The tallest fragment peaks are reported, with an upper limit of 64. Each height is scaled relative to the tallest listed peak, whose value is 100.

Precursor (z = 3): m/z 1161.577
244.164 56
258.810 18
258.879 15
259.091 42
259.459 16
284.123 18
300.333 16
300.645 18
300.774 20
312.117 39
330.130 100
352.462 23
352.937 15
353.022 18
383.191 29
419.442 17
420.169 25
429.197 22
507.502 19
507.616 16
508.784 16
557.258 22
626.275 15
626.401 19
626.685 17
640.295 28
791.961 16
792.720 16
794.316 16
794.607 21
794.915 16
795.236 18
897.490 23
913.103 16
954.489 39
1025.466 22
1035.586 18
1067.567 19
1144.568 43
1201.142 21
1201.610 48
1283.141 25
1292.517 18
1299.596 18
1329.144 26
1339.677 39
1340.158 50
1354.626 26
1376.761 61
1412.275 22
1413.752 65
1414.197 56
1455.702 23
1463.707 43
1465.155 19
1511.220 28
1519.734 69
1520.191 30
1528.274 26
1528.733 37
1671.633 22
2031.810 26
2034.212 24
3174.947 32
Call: EEAVQTFNYLCDLIESNHPIVLGPNNTNLPK
Confidence in the match: 90%
Modified residues: none
Chemical formula: C154H240N40O50S
Calculated monoisotopic mass: 3481.7188 Da
Explained intensity: 29%
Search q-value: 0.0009
Taxon: Homo sapiens
Observed mass: 3481.709 Da
Assigned peaks: y2 244.164; b2 259.091; b3-18 312.117; b3 330.130; b4 429.197; b5 557.258; b6-18 640.295; y8 897.490; y9 954.489; y19(2+) 1035.586; y10 1067.567; y21(2+) 1144.568; y22(2+) 1201.142; y24(2+) 1339.677

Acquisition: Derived from Homo sapiens. The sample: strain: HEK293; material: cell lysate; extract: GFP-Trap affinity pull-down. Cleavage enzyme: trypsin. Fragment spectra were generated by HCD and measured on Q Exactive HF-X.